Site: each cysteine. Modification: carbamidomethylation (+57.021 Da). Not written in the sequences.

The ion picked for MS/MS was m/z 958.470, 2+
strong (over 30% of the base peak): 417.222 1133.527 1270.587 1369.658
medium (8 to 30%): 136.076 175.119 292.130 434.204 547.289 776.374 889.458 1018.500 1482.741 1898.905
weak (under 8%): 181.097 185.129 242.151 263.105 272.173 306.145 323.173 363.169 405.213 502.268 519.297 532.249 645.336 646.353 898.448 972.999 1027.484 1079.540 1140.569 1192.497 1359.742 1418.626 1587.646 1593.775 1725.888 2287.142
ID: AAYQLVHDELMLDGNAR (high)
Formula: C82H130N24O27S; Share of listed intensity explained: 84%; Backbone bonds with an ion: 12 of 16; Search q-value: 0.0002; Taxon: Streptomyces rimosus; Neutral mass: 1914.925 Da
Fragment assignments:
136.08: imm Y
175.12: y1
242.15: internal-QL
292.13: internal-YQ
306.15: b3
363.17: internal-AYQ
405.21: internal-YQL
417.22: y4
434.20: b4
519.30: a5
532.25: y5
547.29: b5
645.34: y6
646.35: b6
776.37: y7
889.46: y8
898.45: b8
1018.50: y9
1027.48: b9
1133.53: y10
1140.57: b10
1270.59: y11
1369.66: y12
1482.74: y13
1593.78: y14-NH3

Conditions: The sample analysed here came from Streptomyces rimosus subsp. rimosus. The sample: material: cells. Proteolytic enzyme: trypsin. Tandem mass spectra were obtained on Q Exactive HF. Note that fragments of known charge are reported as if singly charged.